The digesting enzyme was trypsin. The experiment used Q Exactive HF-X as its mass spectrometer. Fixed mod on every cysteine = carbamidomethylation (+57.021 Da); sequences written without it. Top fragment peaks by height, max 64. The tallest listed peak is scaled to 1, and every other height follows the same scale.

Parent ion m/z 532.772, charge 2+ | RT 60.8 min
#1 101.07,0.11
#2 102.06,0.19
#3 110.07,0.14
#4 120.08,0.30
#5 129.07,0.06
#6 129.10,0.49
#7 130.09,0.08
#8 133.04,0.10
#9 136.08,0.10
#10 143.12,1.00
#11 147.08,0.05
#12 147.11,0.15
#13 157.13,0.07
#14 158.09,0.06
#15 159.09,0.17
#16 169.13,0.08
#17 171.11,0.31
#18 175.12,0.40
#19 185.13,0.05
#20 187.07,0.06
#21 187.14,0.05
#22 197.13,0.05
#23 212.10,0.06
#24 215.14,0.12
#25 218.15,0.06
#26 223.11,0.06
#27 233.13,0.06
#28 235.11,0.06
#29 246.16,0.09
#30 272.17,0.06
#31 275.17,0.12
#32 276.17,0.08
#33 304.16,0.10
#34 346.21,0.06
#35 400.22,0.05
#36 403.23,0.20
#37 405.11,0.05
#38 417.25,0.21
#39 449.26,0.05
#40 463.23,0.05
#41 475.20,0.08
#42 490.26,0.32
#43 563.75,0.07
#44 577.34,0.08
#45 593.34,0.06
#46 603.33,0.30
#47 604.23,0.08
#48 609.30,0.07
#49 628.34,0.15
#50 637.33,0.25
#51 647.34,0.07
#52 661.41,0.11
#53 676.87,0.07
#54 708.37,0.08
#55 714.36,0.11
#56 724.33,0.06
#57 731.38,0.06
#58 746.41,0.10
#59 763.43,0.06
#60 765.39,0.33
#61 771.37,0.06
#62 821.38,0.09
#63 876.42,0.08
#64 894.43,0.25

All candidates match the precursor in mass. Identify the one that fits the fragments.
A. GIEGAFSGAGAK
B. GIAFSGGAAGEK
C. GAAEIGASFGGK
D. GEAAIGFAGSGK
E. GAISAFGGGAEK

GIEGAFSGAGAK (A). Totals of matched b and y ions: 11 for A, 3 for B, 2 for C, 2 for D and 3 for E.

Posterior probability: 99%
Identified fragments: y1 (147.11); y2 (218.15); y3 (275.17); y4 (346.21); y5 (403.23); y6 (490.26); y7 (637.33); y8 (708.37); y9 (765.39); y10 (894.43); b2 (171.11); y1-H2O (129.10); y1-NH3 (130.09); y10-H2O (876.42); a2 (143.12); internal-GA-CO (101.07); internal-GA (129.07); internal-EG (187.07); internal-FS (235.11); immonium E (102.06); immonium F (120.08)